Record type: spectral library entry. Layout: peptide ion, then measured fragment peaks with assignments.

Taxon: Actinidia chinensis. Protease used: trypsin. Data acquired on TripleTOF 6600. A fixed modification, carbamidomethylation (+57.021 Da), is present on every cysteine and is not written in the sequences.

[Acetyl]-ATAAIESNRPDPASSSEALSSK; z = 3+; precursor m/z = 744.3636
114.055, 43 = b1
145.096, 54 = int TA-CO
169.091, 21
173.091, 21 = int TA
185.126, 32 = int AI
197.091, 161 = b2-H2O
215.101, 118 = b2
240.131, 75
244.128, 54 = int TAA
258.142, 21 = a3
268.129, 439 = b3-H2O
281.057, 21
286.140, 513 = b3
321.179, 89 = y3
339.180, 32
353.189, 21
357.176, 1000 = b4
434.264, 43 = y4
470.260, 312 = b5
488.226, 32
505.289, 43
532.268, 64 = y11++
553.800, 32
570.265, 36
585.299, 32
599.304, 97 = b6
600.298, 140
668.829, 32 = b13++
699.285, 75
716.347, 43 = y14++
721.372, 44 = y7
738.702, 64
808.403, 107 = y8
812.397, 86
883.425, 43
895.426, 150 = y9
938.961, 43
974.462, 32
1008.992, 86 = y20++
1009.481, 75
1042.476, 32
1051.519, 21
1063.527, 358 = y11
1092.496, 21
1138.523, 21
1168.578, 43
1169.533, 21
1225.586, 21
1275.552, 33
1275.628, 108
1276.599, 75
1312.611, 21
1328.541, 21
1441.621, 21
1442.726, 11
1545.746, 118 = y15
1632.780, 279 = y16
1743.824, 107 = y17-H2O
1761.824, 773 = y17
1856.880, 94 = y18-H2O
1874.911, 929 = y18
1927.939, 61 = y19-H2O
1945.946, 755 = y19
2118.033, 43 = y21
Confidence: 99%

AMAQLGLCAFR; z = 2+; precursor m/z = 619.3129
120.082, 29 = Imm-F
127.087, 88
136.077, 24
171.150, 53
175.090, 130 = a2
175.121, 36 = y1
199.147, 58
200.102, 112 = int AQ
201.125, 163
203.086, 164 = b2
216.100, 24
229.120, 29
274.120, 66 = b3
291.146, 53
300.160, 24
313.198, 24
316.167, 24
322.187, 88 = y2
331.145, 76 = int MAQ
374.191, 24
384.220, 24
387.206, 24
393.220, 53 = y3
399.207, 35
402.182, 123 = b4
422.237, 35
444.226, 24 = int MAQL
470.247, 35
473.753, 41
482.757, 35 = y8++
487.273, 53 = a5
498.242, 24 = b5-NH3
509.758, 35 = y9-NH3++
515.268, 100 = b5
518.277, 112 = y9++
553.257, 100 = y4
572.285, 24 = b6
575.258, 24
583.800, 24 = y10++
615.344, 38
666.338, 141 = y5
682.947, 29
685.370, 30 = b7
723.361, 1000 = y6
740.842, 29
749.304, 110
749.648, 55
779.869, 43
815.363, 18
828.908, 41
829.406, 118
836.445, 541 = y7
837.433, 18
916.426, 18 = b9
932.488, 24
947.470, 24 = y8-NH3
964.503, 148 = y8
981.464, 29
1019.488, 12
1035.543, 323 = y9
1058.554, 12
1176.567, 18
1369.639, 36
1557.734, 41
Confidence: 99%

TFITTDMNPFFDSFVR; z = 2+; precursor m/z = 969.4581
120.081, 109 = Imm-F
175.117, 145 = y1
221.133, 109 = a2
229.098, 73
244.098, 73
249.127, 399 = b2
298.194, 73
300.118, 168
317.186, 73
344.203, 109 = b3-H2O
362.215, 109
417.186, 73
427.233, 73
430.163, 73
438.182, 73
445.238, 109 = b4-H2O
463.254, 145 = b4
508.287, 181 = y4
527.288, 73
534.247, 73
546.293, 73 = b5-H2O
548.239, 73
574.206, 73
623.317, 181 = y5
651.322, 73
661.316, 145 = b6-H2O
679.307, 109 = y11-NH3++
756.360, 73
763.296, 75
779.369, 152
780.312, 73
789.440, 73
878.412, 182
879.442, 109
892.478, 73
895.453, 73
907.399, 109 = b8-NH3
990.331, 73
1008.526, 73
1014.507, 1000 = y8
1015.496, 254
1046.580, 73
1120.493, 73
1120.563, 73
1128.547, 367 = y9
1176.598, 73
1182.539, 73
1192.629, 73
1210.491, 73
1219.625, 73
1235.650, 109
1259.597, 365 = y10
1321.609, 73
1361.597, 75
1374.623, 514 = y11
1458.650, 73 = y12-NH3
1462.654, 36
1462.745, 11
1475.661, 655 = y12
1497.604, 32
Confidence: 99%

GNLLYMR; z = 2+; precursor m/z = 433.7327
127.053, 29
136.072, 35
144.077, 47 = a2
155.044, 59 = b2-NH3
172.072, 296 = b2
175.119, 53 = y1
199.179, 29
240.134, 53
246.863, 88
257.161, 41 = a3
285.157, 169 = b3
306.157, 60 = y2
327.218, 29
340.905, 29
348.195, 38 = y5++
353.213, 147
381.214, 59 = b4-NH3
397.941, 82
398.241, 41 = b4
401.804, 29
415.739, 23
424.728, 47 = precursor-H2O++
425.223, 23 = precursor-NH3++
469.222, 827 = y3
516.279, 25
519.251, 29
561.297, 23 = b5
565.273, 18 = y4-NH3
582.307, 1000 = y4
583.300, 24
589.346, 64
609.299, 18
617.328, 23
618.345, 12
622.357, 12
633.851, 12
637.339, 14
657.327, 18
682.336, 18
695.391, 436 = y5
757.420, 12
762.386, 29
831.422, 23
884.442, 12
1070.569, 12
Confidence: 99%